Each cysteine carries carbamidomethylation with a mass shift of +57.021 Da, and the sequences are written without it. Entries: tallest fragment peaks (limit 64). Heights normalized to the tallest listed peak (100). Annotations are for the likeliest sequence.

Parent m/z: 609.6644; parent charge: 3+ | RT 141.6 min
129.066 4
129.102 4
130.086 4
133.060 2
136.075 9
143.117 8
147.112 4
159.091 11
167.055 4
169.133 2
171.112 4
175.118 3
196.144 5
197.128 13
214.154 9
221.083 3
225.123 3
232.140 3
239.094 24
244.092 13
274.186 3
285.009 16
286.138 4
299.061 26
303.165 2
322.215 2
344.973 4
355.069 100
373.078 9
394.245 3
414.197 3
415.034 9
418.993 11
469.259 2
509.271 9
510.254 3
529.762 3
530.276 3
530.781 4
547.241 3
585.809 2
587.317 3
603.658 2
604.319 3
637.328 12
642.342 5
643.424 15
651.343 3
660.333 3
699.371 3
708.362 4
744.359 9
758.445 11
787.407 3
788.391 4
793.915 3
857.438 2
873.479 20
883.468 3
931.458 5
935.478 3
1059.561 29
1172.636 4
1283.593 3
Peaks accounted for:
y1 +K	147.112
y6	643.424
y6^2	322.215
y7 +D	758.445
y8 +D	873.479
y9 +W	1059.561
y9^2	530.276
y10 +I	1172.636
y12^2 +DQ	708.362
y1-18	129.102
y1-17	130.086
y11-17^2	642.342
y12-18^2	699.371
b2-17	225.123
b4-18	394.245
b5-18	509.271
b5-17	510.254
b6-18	637.328
a2	214.154
precursor-18^3	603.658
internal GLD	286.138
internal GLDQ	414.197
imm W	159.091
y9^2 M+1	530.781
Peptide: QIGLDQIWDDLRGGIK
Confidence: probable
Molecular formula: C81H131N23O25 | Explained intensity: 34% | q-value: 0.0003 | Species: Mytilus edulis | Measured neutral mass: 1825.971 Da

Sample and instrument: The sample comes from Mytilus edulis. The sample: material: digestive gland mitochondria; extract: phosphoprotein enrichment; treatment: hypoxia-reoxygenation (10 min anoxia, 15 min reoxygenation). The protein sample was treated with trypsin for digestion. Acquisition instrument: Q Exactive.